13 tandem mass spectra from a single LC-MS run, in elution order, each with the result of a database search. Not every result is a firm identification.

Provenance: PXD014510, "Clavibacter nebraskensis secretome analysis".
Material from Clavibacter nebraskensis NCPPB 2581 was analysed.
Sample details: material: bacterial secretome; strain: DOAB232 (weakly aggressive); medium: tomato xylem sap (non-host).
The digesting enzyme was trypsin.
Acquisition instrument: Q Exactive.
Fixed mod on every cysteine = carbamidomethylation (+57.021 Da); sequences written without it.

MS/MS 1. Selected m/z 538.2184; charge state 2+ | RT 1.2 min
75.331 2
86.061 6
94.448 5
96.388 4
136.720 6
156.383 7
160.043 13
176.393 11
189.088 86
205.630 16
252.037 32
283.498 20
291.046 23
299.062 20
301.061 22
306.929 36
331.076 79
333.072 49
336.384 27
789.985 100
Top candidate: unidentified

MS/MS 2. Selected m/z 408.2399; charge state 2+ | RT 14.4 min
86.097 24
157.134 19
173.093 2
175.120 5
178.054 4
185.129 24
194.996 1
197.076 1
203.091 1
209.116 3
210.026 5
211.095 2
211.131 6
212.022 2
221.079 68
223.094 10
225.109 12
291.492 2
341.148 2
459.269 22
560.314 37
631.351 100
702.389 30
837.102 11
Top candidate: IAATGQVR
Assignment confidence: 90%
From protein: Thioredoxin-like fold domain-containing protein (CMN_00570, A0AAI8ZGI9) | Position in protein: 126-133
Fragment annotation: {"175.120": "y1+ +R", "459.269": "y4+ +GQV", "560.314": "y5+ +T", "631.351": "y6+ +A", "702.389": "y7+ +A", "185.129": "b2+ +IA", "157.134": "a2+", "173.093": "internal AT", "86.097": "Imm-L/I"}

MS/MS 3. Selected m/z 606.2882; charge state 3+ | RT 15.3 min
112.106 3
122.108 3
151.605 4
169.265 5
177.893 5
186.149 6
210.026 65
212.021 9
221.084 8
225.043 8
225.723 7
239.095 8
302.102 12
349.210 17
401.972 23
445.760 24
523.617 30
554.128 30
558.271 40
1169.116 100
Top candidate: unidentified

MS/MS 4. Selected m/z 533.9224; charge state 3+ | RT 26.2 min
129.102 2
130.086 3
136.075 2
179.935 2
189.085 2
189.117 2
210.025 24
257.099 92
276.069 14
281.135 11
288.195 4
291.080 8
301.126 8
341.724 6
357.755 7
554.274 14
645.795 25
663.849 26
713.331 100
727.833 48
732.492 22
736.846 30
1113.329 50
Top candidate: no confident match

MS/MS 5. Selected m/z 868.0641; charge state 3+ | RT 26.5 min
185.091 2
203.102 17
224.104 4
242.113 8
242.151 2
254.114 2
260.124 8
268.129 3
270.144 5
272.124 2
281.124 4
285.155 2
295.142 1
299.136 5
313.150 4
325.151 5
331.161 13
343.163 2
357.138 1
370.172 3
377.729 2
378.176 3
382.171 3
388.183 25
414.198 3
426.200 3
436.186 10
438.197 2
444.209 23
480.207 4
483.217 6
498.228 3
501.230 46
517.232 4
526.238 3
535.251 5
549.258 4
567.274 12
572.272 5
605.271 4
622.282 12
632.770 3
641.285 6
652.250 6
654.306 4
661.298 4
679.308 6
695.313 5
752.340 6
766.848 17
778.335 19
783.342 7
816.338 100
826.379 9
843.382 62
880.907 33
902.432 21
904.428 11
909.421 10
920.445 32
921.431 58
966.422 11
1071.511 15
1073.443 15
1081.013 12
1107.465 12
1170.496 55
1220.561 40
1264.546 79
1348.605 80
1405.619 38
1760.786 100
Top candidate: no reliable match

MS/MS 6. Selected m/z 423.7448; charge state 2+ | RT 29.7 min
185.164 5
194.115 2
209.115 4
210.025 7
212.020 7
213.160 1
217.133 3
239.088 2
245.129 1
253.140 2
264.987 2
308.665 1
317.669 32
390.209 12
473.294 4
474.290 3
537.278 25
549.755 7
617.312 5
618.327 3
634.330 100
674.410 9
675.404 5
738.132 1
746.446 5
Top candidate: LVPFSQR
Assignment confidence: 70%
Could also be: none of these (prob. 30%)
Fragment annotation: {"390.209": "y3+ +SQR", "537.278": "y4+ +F", "634.330": "y5+ +P", "317.669": "y5++", "213.160": "b2+ +LV", "308.665": "y5-H2O++", "185.164": "a2+", "217.133": "internal PF-CO", "245.129": "internal PF"}

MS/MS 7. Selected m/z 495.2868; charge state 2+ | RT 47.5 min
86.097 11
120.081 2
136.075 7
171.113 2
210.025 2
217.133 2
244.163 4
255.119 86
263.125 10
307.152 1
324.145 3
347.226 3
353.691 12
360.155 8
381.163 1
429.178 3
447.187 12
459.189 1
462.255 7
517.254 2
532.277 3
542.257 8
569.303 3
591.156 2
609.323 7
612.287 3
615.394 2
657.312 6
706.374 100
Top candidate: LGIPFDSIK
Assignment confidence: 85%
Could also be: none of these (prob. 15%)
From protein: Glutamate ABC transporter,substrate-binding protein (gluB, A0AAI9EJK9) | Position in protein: 107-115
Fragment annotation: {"347.226": "y3+ +SIK", "462.255": "y4+ +D", "609.323": "y5+ +F", "706.374": "y6+ +P", "353.691": "y6++", "171.113": "b2+ +LG", "360.155": "internal PFD", "447.187": "internal PFDS", "86.097": "Imm-L/I", "120.081": "Imm-F"}

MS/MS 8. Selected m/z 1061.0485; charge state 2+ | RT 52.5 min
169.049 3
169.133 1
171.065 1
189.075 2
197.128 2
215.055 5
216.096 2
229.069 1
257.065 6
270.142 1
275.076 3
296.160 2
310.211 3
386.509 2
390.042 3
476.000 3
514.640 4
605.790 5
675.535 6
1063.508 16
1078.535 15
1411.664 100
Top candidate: no reliable match

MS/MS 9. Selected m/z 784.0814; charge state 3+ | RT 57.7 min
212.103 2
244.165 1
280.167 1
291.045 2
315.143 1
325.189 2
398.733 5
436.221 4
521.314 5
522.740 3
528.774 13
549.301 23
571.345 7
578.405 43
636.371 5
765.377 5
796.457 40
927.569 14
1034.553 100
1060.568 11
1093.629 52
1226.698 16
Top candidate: none found

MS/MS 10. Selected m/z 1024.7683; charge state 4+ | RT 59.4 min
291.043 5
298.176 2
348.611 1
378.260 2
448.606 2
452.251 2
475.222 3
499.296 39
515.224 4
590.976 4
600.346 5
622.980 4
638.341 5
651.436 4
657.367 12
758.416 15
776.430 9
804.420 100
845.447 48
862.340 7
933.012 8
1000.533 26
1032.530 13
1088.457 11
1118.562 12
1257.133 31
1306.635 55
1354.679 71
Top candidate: unknown

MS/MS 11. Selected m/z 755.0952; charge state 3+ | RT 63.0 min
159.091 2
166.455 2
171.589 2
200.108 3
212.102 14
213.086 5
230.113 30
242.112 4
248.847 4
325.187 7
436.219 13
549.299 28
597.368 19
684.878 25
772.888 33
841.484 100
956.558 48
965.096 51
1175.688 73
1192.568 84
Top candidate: unknown

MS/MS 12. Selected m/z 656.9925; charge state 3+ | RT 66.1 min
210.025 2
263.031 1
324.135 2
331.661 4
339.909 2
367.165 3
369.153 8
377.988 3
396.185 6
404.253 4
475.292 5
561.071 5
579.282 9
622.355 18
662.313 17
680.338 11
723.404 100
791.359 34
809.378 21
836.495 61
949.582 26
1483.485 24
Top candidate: unassigned

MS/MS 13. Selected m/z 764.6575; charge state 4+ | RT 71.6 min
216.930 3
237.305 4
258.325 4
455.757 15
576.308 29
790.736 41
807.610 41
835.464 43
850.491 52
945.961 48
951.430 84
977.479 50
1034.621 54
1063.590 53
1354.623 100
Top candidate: LIDAPGVLALALGTDGILTAGTAGSCAGTSVGR
Assignment confidence: 60%
Could also be: none of these (prob. 40%)
Fragment annotation: {"576.308": "y6+", "951.430": "y10+", "850.491": "b9+", "1034.621": "b11+ +LA", "945.961": "y21-H2O++"}